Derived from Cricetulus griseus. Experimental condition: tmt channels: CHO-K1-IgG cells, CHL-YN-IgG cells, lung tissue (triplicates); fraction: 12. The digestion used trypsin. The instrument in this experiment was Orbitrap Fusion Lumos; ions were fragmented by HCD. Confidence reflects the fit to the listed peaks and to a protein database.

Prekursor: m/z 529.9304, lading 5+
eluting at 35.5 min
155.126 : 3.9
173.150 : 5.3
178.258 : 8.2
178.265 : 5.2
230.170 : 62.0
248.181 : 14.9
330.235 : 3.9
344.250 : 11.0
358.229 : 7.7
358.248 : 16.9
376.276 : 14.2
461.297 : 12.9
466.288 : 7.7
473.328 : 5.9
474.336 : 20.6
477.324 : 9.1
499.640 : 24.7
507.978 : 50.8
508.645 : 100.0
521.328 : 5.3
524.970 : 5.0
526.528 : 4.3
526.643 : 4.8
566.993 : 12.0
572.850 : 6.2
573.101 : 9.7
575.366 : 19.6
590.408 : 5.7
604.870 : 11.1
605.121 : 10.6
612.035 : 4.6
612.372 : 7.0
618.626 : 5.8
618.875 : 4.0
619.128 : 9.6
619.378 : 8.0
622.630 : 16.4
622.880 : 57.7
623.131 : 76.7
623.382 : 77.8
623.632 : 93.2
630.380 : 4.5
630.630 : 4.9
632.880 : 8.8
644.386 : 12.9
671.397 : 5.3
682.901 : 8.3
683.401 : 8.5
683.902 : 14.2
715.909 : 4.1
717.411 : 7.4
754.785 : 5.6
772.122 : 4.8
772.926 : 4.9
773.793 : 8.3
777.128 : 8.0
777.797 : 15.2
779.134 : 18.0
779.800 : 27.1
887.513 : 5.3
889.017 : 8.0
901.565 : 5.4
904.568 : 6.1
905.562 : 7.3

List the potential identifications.
(tmt)-QK(tmt)PPK(tmt)DDSDK(tmt)LTK(tmt) (0.99)

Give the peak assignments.
intact tag at 230.17; b7^3+ at 499.64; y4^2+ at 474.34; y6^2+ at 575.37; b2^2+ at 358.25; y1 at 376.28; b6^3+ at 461.30; y11^3+ at 644.39; b9^3+ at 566.99; y2 at 477.32; y7^2+ at 632.88; b1 at 358.23; y10^3+ isotope at 612.37; y3 at 590.41; y10^3+ at 612.04; p-17^5+ at 526.53; a1 at 330.24

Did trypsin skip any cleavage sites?
2, namely after K5 and K10.

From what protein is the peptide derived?
Trans-Golgi network integral membrane protein 2 (Tgoln2, A0A9J7GGY1), residues 433 to 445; the same sequence is also encoded elsewhere (other genes: 2).

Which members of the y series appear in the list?
y1, y2, y3, y4, y6, y7, y10 and y11.

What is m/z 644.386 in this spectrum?
What appears at m/z 644.386 is y11^3+, namely the last 11 residues (PPKDDSDKLTK), charge 3+.